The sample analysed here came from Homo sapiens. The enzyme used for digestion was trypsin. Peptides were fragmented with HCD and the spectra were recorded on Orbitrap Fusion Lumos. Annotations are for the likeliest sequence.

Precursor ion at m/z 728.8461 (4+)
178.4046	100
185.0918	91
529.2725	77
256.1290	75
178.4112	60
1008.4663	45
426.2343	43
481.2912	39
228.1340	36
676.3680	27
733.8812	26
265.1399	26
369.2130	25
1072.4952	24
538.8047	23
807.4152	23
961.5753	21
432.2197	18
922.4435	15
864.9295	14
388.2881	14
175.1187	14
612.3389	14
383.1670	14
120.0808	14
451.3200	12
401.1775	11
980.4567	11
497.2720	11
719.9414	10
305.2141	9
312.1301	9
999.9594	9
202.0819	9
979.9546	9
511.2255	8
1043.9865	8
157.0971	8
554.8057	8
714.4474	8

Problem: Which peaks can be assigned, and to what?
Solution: 185.0918 [b2], 529.2725 [y5], 256.1290 [b3], 1008.4663 [y15^2+], 426.2343 [b5], 481.2912 [y6^2+], 228.1340 [a3], 676.3680 [y9^2+], 733.8812 [y10^2+], 265.1399 [y5^2+], 369.2130 [b4], 1072.4952 [y17^2+], 538.8047 [y7^2+], 807.4152 [y11^2+], 961.5753 [y6], 432.2197 [y4], 922.4435 [y13^2+], 864.9295 [y12^2+], 175.1187 [y1], 612.3389 [y8^2+], 120.0808 [imm F], 980.4567 [y14^2+ 13C], 497.2720 [b6], 305.2141 [tag ion], 999.9594 [y15-NH3^2+], 202.0819 [int SGG], 979.9546 [y14^2+], 1043.9865 [y16^2+], 157.0971 [a2]

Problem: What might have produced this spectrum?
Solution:
* [Acetyl]-AAALGASGGAGAGDDDFDQFDK[TMTpro]PGAER: very high

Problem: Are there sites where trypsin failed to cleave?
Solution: There are none.

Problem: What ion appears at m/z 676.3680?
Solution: m/z 676.3680 represents y9^2+, namely the last 9 residues (QFDKPGAER), charge 2+.

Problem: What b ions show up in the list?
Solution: b2, b3, b4, b5 and b6.

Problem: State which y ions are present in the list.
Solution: y1, y4, y5, y6, y7, y8, y9, y10, y11, y12, y13, y14, y15, y16 and y17.